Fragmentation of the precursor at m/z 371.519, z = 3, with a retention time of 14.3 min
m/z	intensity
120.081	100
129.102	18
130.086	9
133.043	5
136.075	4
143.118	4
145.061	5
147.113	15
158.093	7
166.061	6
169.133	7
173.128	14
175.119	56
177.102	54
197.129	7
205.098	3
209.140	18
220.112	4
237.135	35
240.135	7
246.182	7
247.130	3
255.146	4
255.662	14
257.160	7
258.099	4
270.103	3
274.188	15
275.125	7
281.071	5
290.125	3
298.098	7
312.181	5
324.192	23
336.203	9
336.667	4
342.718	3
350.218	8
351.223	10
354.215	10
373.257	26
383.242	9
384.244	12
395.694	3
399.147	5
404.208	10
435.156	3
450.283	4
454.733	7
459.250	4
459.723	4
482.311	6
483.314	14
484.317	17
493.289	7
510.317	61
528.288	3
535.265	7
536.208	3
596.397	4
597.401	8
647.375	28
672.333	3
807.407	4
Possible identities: {"GFTC(+57.02)HHVVR": "very high, 99%"}
PTMs: carbamidomethylation on C4 | Calculated monoisotopic mass: 1111.5345 Da | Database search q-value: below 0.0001 | Measured neutral mass: 1111.535 Da
Marked peaks:
mz,ion
120.081,immonium F
133.043,immonium C(cam)
158.093,y1-17
175.119,y1
177.102,a2
205.098,b2
209.140,int HV-28
237.135,int HV
247.130,int HH-28
255.662,y4^2
257.160,y2-17
270.103,int C(+57.02)H-28
274.188,y2
275.125,int HH
298.098,int C(+57.02)H
324.192,y5^2
336.203,int HVV
373.257,y3
395.694,y6-17^2
399.147,int TC(+57.02)H
404.208,y6^2
435.156,int C(+57.02)HH
454.733,y7^2
493.289,y4-17
510.317,y4
536.208,int TC(+57.02)HH
647.375,y5
807.407,y6

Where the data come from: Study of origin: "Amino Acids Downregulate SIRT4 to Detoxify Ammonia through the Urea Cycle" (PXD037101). The sample comes from Mus musculus. Conditions of this sample: material: liver; extract: carbamyl-lysine peptide immunoenrichment. The digestion used trypsin. The fragmentation method was HCD, and the measurements were made on Orbitrap Fusion Lumos.